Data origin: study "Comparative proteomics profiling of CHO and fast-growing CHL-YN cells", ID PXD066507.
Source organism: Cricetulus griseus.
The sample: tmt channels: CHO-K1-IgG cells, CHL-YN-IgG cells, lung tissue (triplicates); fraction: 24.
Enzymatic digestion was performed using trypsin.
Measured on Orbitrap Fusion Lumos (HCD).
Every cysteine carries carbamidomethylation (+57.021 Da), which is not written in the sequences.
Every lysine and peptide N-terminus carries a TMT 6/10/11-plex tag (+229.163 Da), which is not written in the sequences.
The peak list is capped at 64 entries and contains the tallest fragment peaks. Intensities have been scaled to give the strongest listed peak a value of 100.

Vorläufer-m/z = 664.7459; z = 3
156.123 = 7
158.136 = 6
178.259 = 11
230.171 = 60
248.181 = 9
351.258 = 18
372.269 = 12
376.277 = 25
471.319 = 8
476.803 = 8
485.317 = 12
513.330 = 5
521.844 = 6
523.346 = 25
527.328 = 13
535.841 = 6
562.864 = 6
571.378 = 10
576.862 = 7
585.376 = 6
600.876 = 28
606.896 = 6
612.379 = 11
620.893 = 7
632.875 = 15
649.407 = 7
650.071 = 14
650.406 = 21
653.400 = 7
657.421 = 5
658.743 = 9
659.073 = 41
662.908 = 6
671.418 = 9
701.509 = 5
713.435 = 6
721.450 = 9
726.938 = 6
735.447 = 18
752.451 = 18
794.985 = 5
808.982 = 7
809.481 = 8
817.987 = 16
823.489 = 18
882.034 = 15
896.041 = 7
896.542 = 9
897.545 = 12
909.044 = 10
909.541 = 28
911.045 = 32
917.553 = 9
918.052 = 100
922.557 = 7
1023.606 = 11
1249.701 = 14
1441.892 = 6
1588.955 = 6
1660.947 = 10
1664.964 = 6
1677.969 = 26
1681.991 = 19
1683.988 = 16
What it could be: {"KRPETVATQFK": 0.99}
Molecular formula: C82[13C]12H157N20[15N]3O23
Calculated mass: 1991.2136 Da
Error: +1.1 ppm
Bonds covered: 8 of 10
From protein: Unconventional myosin-Ic (Myo1c, A0A8C2M4C8)
Protein positions: 595-605
Observed mass: 1991.216 Da
Residues whose order the peaks leave open: K1-R2, P3-E4
Interpreted peaks:
intact tag 230.171
b2^2 372.269
y1 376.277
b4-NH3^2 476.803
b4^2 485.317
y2 523.346
b5-NH3^2 527.328
b5^2 535.841
b6-NH3^2 576.862
b6^2 585.376
b7-NH3^2 612.379
b7^2 620.893
p-H2O^3 658.743
p-NH3^3 659.073
b8-NH3^2 662.908
b8^2 671.418
b9-NH3^2 726.938
b9^2 735.447
y4 752.451
b10^2 808.982
b10^2 iso1 809.481
y5 823.489
y6 922.557
y7 1023.606
y9 1249.701